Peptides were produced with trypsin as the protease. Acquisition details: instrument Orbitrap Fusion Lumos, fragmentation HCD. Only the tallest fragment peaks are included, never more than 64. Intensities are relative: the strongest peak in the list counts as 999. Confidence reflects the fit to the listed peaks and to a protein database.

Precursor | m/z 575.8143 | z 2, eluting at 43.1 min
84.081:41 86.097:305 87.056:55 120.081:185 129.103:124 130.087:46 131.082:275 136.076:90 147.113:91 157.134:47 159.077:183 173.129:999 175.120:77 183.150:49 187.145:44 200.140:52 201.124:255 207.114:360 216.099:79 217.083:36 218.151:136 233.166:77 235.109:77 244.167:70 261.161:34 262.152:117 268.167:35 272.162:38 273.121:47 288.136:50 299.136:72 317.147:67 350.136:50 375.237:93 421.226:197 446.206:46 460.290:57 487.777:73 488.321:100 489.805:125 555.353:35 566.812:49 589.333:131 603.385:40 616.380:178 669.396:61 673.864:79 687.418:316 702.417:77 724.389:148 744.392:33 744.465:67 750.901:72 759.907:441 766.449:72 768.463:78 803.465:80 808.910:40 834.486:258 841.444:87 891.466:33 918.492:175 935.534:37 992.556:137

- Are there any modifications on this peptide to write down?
  No.

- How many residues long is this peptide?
  Its length is 11 residues.

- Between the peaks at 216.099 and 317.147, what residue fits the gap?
  The difference is 101.048, which corresponds to threonine (T), residue mass 101.048.

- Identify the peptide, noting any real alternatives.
  SAGTFAQLISR
Confidence: very strong

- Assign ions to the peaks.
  {"imm(L/I)": 86.097, "imm(F)": 120.081, "a2": 131.082, "b2": 159.077, "y1": 175.120, "b3": 216.099, "y2": 262.152, "b4-H2O": 299.136, "b4": 317.147, "y3": 375.237, "b5-H2O": 446.206, "y9-H2O++": 487.777, "y4": 488.321, "precursor-H2O++": 566.812, "y5": 616.380, "y6": 687.418, "y7": 834.486, "y8": 935.534, "y9": 992.556}
Probable second peptide in the scan: SFDTLEATIR/2 at m/z 576.80, with b2 235.109, b3 350.136, y4 460.290, y5 589.333, y6 702.417, y7 803.465, y8 918.492